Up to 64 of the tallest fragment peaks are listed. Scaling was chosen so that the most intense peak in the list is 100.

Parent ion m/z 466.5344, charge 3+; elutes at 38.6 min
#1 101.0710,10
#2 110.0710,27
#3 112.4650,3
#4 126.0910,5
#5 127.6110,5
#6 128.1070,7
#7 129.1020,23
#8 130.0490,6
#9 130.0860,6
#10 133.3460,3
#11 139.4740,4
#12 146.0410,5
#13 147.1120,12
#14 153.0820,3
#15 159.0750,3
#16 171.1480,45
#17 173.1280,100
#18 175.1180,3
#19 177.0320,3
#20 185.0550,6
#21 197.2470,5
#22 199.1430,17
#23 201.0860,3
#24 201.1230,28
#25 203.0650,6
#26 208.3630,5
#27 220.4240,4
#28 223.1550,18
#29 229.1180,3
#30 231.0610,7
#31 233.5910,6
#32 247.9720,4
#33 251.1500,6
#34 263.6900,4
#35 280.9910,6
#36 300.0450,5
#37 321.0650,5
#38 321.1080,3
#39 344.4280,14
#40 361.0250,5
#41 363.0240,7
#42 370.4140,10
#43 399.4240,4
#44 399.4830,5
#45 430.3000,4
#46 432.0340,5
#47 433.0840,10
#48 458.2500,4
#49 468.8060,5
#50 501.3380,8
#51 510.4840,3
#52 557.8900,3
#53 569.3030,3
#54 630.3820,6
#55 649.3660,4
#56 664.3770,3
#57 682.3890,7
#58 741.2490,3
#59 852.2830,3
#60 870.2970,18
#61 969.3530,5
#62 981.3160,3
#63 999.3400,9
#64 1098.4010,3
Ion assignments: y1-H2O = 129.1020 | y1-NH3 = 130.0860 | y1 = 147.1120 | a2 = 173.1280 | b2 = 201.1230 | y5-H2O = 852.2830 | y5 = 870.2970 | y6-H2O = 981.3160 | y6 = 999.3400 | y7 = 1098.4010
Peptide matches:
  TVVVEGC[Glutathione]EEK (85%)
PTMs: glutathionylation on C7
Formula: C55H92N14O24S2
Theoretical neutral mass: 1396.5850 Da
Precursor error: -2.6 ppm
Intensity explained: 36%
Cleavages seen: 5 of 9
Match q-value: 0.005
Protein match: Putative selenoprotein YdfZ (ydfZ, P64465)
Position in protein: 46-55

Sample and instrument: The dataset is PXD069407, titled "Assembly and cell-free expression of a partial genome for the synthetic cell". Recorded for this sample: material: cell-free expression reaction (PURE system); time: 16 h at 37 °C; extract: tryptic digest. Protease: trypsin. For these measurements the instrument was Q Exactive.